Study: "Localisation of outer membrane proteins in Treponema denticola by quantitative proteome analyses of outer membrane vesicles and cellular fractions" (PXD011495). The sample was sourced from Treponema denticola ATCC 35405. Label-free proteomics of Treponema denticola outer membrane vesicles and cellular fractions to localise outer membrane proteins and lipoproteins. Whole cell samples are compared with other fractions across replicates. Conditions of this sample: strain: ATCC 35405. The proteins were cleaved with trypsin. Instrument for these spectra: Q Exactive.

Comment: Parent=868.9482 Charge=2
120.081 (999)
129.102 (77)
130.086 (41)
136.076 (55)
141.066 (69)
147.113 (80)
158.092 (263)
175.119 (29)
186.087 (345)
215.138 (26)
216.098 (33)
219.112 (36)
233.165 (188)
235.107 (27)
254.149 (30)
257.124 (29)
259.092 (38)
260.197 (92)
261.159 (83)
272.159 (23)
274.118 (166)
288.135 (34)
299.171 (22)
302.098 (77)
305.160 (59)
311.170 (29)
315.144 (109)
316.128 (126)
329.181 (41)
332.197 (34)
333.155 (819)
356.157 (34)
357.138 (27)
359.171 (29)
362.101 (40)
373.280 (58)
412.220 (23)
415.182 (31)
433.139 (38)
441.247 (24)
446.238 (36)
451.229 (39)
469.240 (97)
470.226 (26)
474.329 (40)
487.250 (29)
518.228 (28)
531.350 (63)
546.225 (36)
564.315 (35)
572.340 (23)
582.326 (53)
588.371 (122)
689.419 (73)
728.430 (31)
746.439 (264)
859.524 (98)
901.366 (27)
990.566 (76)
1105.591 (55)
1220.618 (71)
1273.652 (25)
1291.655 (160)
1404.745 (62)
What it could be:
1. NAFIADDMLGTGGTLLK: very high
Mods: none | Calculated mass: 1735.8815 Da | Precursor error: +0.2 ppm | Intensity explained: 83% | Cleavages seen: 15 of 16 | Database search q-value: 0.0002 | Residues whose order the peaks leave open: N1-A2
Fragment annotation: 120.081 imm(F), 333.155 b(3), 186.087 b(2), 746.439 y(8), 158.092 a(2), 233.165 FI-CO internal, 1291.655 y(13), 316.128 b(3)-NH3, 588.371 y(6), 315.144 b(3)-H2O, 859.524 y(9), 260.197 y(2), 261.159 FI internal, 147.113 y(1), 129.102 y(1)-H2O, 302.098 ADD internal, 990.566 y(10), 689.419 y(7), 1220.618 y(12), 531.350 y(5), 1404.745 y(14), 305.160 a(3), 373.280 y(3), 1105.591 y(11), 329.181 LGTG internal, 130.086 y(1)-NH3, 362.101 DDM internal, 474.329 y(4), 433.139 ADDM internal, 446.238 b(4), 219.112 AF internal, 332.197 AFI internal, 216.098 GTG internal, 728.430 y(8)-H2O, 415.182 IADD internal, 254.149 LGT-H2O internal, 215.138 TL internal, 1273.652 y(13)-H2O, 272.159 LGT internal